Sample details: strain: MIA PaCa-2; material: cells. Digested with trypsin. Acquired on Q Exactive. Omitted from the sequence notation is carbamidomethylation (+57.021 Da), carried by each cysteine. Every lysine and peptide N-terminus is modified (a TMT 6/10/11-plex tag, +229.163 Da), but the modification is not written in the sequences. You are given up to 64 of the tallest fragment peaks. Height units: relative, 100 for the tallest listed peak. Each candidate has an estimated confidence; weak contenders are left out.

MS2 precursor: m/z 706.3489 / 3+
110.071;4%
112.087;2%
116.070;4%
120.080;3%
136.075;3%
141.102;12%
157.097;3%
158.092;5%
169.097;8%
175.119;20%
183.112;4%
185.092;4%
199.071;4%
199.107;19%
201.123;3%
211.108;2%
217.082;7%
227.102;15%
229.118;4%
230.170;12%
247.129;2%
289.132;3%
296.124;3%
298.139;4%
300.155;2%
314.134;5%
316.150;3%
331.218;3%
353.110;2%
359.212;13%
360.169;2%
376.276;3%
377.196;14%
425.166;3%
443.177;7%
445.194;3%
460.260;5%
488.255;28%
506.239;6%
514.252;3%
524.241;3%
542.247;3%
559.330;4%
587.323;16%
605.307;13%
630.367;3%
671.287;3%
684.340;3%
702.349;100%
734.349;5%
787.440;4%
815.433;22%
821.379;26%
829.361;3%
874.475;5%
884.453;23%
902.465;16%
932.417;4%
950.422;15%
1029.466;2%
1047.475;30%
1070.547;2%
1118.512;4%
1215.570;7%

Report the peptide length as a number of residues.
The peptide is 17 residues long.

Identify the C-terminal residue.
Arginine (R).

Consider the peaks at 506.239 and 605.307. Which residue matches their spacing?
Gap of 99.068 observed, consistent with residue mass 99.068 for valine (V).

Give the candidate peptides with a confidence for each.
EEVDLSPAPESEVEAMR (99%)

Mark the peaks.
702.349 [b4] | 1047.475 [y9] | 488.255 [b2] | 821.379 [y7] | 884.453 [b6-H2O] | 815.433 [b5] | 175.119 [y1] | 199.107 [int. PE-CO] | 587.323 [b3] | 902.465 [b6] | 227.102 [int. PE] | 950.422 [y8] | 377.196 [y3] | 359.212 [b1] | 605.307 [y5] | 141.102 [int. PA-CO] | 230.170 [intact tag] | 169.097 [int. PA] | 1215.570 [y11] | 217.082 [int. ES] | 443.177 [int. PESE] | 506.239 [y4] | 314.134 [int. PES] | 874.475 [a6] | 460.260 [a2] | 158.092 [y1-NH3] | 734.349 [y6] | 1118.512 [y10] | 932.417 [y8-H2O] | 298.139 [int. APE] | 787.440 [a5] | 185.092 [int. SP] | 199.071 [int. ES-H2O] | 229.118 [int. EV] | 559.330 [a3] | 183.112 [int. LS-H2O] | 201.123 [int. LS] | 684.340 [b4-H2O] | 296.124 [int. PES-H2O] | 524.241 [y9++] | 542.247 [int. PESEV] | 157.097 [int. SP-CO] | 331.218 [a1] | 289.132 [y2-NH3] | 316.150 [int. DLS] | 445.194 [int. ESEV] | 671.287 [int. PESEVE] | 360.169 [y3-NH3] | 211.108 [int. EV-H2O] | 1070.547 [b8] | 300.155 [int. VEA] | 112.087 [immonium R-NH3] | 1029.466 [y9-H2O]

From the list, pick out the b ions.
b1, b2, b3, b4, b5, b6 and b8.